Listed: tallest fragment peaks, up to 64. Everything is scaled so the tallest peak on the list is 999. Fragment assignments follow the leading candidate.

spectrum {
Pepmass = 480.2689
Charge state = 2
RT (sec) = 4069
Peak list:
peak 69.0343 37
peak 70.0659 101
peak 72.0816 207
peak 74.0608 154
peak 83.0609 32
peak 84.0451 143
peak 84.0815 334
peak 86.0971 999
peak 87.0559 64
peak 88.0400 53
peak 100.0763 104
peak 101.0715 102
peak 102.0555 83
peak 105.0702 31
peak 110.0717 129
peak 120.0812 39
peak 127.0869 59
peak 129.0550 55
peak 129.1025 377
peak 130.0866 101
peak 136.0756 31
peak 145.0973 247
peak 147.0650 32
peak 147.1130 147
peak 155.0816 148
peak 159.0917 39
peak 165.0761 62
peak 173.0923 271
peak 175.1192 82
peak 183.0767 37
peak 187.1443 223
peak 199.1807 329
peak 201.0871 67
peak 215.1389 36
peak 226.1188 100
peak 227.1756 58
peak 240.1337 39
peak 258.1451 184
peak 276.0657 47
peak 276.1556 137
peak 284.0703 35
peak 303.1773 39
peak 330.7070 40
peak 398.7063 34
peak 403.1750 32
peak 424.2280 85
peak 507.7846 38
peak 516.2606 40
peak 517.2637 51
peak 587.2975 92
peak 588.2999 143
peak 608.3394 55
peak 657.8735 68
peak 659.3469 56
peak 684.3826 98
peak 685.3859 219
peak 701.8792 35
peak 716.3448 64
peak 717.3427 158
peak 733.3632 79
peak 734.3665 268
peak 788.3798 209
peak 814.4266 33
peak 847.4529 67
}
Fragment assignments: 147.1130 (y1 +K), 276.1556 (y2 +E), 733.3632 (y5 +WRD), 227.1756 (b2 +LL), 684.3826 (b5 +WRD), 129.1025 (y1-H2O), 130.0866 (y1-NH3), 258.1451 (y2-H2O), 398.7063 (b6-NH3++), 199.1807 (a2), 84.0451 (imm(E-H2O)), 84.0815 (imm(K-NH3)), 86.0971 (imm(L/I)), 88.0400 (imm(D)), 102.0555 (imm(E)), 159.0917 (imm(W))
Call: LLWRDEK
Est. probability: 80%
Neutral mass: 958.523 Da

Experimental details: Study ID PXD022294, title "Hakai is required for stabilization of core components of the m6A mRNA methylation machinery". Sample origin: Drosophila melanogaster. Sample conditions: strain: S2R+; material: cells; genotype: control knockdown (lacZ dsRNA). Protease used: trypsin. Peptides were fragmented with HCD and the spectra were recorded on Q Exactive Plus.